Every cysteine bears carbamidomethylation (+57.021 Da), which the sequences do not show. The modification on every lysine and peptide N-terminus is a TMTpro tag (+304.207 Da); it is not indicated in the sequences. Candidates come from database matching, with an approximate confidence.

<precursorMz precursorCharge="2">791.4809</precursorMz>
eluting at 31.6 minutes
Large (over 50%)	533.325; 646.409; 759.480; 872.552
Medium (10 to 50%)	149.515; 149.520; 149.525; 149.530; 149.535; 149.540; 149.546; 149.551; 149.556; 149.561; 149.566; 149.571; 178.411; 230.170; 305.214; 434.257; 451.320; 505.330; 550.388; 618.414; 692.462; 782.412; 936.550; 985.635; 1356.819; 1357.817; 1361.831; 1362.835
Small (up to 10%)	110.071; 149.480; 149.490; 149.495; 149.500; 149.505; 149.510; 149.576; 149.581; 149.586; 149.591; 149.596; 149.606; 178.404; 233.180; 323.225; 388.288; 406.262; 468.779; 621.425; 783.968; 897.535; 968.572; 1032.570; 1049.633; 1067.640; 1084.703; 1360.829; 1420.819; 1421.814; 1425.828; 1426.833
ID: EVIPM[+15.9949]AAVK
Probability correct: 99%
Other contenders: none
Mods: oxidation on M5 | Intensity explained: 54% | Bond coverage: 7 of 8 | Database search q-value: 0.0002
Interpreted peaks: {"p-CH4SO++": 759.480, "b3": 646.409, "y6-CH4SO": 872.552, "b2": 533.325, "y6": 936.550, "y1": 451.320, "b1": 434.257, "a3": 618.414, "y2": 550.388, "a2": 505.330, "cleaved tag": 305.214, "y4": 692.462, "y7-CH4SO": 985.635, "y3": 621.425, "b8-CH4SO": 1067.640, "y8-CH4SO": 1084.703, "a1": 406.262, "b7-CH4SO": 968.572, "y7": 1049.633, "b6-CH4SO": 897.535, "y6++": 468.779, "b7": 1032.570}

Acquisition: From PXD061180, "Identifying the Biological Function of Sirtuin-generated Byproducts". The sample derives from Homo sapiens. The sample: strain: HCT116; material: cell lysate; extract: soluble fraction after 48-58 °C heat gradient; multiplexed treatments: water control, O-acetyl-ADP-ribose, ADP-ribose, nicotinamide, NAD, AMP (1 mM each). Digest: trypsin. How were the spectra acquired? On Orbitrap Fusion Lumos, using HCD.